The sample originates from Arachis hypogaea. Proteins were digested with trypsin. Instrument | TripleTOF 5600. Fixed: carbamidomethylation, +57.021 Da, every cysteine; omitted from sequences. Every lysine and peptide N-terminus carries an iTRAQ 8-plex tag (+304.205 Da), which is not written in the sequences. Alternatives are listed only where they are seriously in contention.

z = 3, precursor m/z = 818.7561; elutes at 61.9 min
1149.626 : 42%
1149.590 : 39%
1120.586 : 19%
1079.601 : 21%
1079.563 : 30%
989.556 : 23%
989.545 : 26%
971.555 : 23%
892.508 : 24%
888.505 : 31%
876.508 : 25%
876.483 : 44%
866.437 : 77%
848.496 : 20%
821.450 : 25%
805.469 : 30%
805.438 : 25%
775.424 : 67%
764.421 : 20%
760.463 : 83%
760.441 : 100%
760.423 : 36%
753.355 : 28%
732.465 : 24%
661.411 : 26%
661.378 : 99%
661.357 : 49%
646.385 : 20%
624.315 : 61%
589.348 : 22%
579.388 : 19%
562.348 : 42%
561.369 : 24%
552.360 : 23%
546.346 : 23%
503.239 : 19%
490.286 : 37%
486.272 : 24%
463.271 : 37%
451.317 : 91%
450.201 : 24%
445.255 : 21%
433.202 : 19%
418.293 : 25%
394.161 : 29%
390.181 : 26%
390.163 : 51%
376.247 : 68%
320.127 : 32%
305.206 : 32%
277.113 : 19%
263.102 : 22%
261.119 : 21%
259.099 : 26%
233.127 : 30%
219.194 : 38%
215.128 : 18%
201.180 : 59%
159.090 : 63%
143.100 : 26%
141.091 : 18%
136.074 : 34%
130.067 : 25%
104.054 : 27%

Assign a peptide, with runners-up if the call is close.
IQDVPYEILNVLEFNSTR
Confidence: very high, 99%
Close rivals: nothing close

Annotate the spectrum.
136.074 Y immonium, 390.163 int PYE, 418.293 b1, 450.201 int FNST, 546.346 b2, 624.315 y5, 661.378 b3, 732.465 a4, 753.355 y6, 760.441 b4, 866.437 y7, 888.505 y15-H2O++, 1079.563 y9, 1149.626 b7

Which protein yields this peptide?
Phospholipid-transporting ATPase (Ahy_A05g025567, A0A445D918), residues 439 to 456.

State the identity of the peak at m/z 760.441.
m/z 760.441 is due to b4, that is, the first 4 residues (IQDV), charge 1+.

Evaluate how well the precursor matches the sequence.
Calculation gives m/z 818.7776, hence an error of -26.2 ppm.